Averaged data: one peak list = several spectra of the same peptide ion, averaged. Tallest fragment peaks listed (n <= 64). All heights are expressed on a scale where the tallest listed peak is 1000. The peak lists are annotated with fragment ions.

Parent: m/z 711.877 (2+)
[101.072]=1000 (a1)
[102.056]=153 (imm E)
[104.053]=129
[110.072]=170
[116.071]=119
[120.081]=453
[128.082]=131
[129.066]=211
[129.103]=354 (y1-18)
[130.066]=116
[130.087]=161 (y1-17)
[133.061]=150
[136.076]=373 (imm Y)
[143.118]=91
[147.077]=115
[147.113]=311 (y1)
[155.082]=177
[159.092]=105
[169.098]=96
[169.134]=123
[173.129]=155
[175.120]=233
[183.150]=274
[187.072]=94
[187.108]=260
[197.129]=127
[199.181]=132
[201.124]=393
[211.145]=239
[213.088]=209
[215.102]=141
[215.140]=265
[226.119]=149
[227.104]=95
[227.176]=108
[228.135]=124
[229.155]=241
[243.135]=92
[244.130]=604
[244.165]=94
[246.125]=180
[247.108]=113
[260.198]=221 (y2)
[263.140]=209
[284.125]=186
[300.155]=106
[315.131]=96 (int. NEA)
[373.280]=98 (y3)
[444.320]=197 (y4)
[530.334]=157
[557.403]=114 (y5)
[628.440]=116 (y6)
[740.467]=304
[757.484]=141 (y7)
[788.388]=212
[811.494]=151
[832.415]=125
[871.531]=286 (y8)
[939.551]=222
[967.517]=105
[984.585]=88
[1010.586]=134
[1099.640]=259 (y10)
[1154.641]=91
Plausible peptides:
* QY(diox)DINEAIALLK (0.99)
Bonds covered: 9 of 11
Species: Escherichia coli
Order not shown by the fragments: Q1-Y2, D3-I4

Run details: Sample species: Escherichia coli. Which fragmentation method? HCD.